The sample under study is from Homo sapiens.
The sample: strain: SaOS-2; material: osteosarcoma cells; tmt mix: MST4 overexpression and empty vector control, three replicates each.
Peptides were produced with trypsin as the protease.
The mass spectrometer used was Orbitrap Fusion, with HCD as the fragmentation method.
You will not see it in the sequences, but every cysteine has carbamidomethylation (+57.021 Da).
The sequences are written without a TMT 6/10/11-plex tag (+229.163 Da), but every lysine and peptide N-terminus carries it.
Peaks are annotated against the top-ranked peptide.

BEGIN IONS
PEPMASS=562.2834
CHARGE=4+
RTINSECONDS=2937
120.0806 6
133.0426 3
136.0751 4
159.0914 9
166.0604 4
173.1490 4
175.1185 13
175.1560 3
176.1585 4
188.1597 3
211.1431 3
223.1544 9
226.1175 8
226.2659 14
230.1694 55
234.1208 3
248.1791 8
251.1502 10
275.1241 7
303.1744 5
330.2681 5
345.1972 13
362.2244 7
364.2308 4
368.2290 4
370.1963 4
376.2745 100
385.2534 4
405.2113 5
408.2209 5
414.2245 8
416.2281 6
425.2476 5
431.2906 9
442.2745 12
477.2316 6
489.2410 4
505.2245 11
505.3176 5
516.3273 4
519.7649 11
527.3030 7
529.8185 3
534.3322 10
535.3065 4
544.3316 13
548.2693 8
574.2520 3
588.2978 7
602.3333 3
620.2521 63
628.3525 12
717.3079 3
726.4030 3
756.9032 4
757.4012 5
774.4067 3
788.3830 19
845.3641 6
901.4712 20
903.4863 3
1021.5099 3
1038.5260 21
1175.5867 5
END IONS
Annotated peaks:
133.0426	Imm-C(cam)
159.0914	Imm-W
175.1185	y1+
230.1694	tag ion
345.1972	b1+
364.2308	int(LLH)
368.2290	y3-NH3+
385.2534	y3+
425.2476	y4-NH3+
442.2745	y4+
477.2316	a2+
505.2245	b2+
519.7649	y8++
588.2978	y9++
620.2521	b3+
628.3525	y5+
717.3079	b4+
726.4030	int(PQLLHH)
756.9032	y12-NH3++
757.4012	y12-NH3++ 13C
788.3830	y6+
845.3641	b5+
901.4712	y7+
1021.5099	y8-NH3+
1038.5260	y8+
1175.5867	y9+
Call: DCDPQLLHHLCWGPLR [firm]
Formula: C96[13C]4H153N28[15N]O26S2; Calculated monoisotopic mass: 2245.1088 Da; Error: -1.9 ppm; Matched intensity: 50%; Bond coverage: 13 of 15; Organism: Homo sapiens; Order not shown by the fragments: P14-L15